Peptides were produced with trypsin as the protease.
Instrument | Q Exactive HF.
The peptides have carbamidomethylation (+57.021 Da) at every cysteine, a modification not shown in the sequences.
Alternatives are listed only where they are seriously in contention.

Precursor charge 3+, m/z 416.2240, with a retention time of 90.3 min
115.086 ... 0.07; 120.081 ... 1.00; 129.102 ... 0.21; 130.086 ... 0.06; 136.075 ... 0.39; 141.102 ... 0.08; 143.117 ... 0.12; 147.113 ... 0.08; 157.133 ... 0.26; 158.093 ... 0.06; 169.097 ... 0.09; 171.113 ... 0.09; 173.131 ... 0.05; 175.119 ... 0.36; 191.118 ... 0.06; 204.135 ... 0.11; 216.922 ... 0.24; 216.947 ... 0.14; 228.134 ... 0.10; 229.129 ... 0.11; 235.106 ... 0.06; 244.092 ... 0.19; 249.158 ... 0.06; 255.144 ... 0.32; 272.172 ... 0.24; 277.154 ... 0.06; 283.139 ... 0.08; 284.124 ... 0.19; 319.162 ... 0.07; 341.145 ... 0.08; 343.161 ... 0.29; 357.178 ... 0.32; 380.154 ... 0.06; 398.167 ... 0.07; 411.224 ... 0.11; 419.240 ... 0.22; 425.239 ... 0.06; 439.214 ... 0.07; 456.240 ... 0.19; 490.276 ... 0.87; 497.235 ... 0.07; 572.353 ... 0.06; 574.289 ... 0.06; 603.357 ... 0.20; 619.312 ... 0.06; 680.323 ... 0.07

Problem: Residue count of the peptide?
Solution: 12 residues in total.

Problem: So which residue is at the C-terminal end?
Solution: R (arginine).

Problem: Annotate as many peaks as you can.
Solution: y1 +R (175.119); y2 +P (272.172); y3 +F (419.240); y4 +A (490.276); y5 +L (603.357); b6 (497.235); y1-NH3 (158.093); y2-NH3 (255.144); a2 (129.102); PA-CO internal (141.102); PA internal (169.097); GGPA internal (283.139); PAD internal (284.124); GPAD internal (341.145); immonium F (120.081)

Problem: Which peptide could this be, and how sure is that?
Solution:
1) VGGPADFLAFPR (prob. 0.99)

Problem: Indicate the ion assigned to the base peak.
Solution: The signal at m/z 120.081 corresponds to immonium F, namely the immonium ion of phenylalanine.

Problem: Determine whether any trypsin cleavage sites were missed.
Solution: There are none.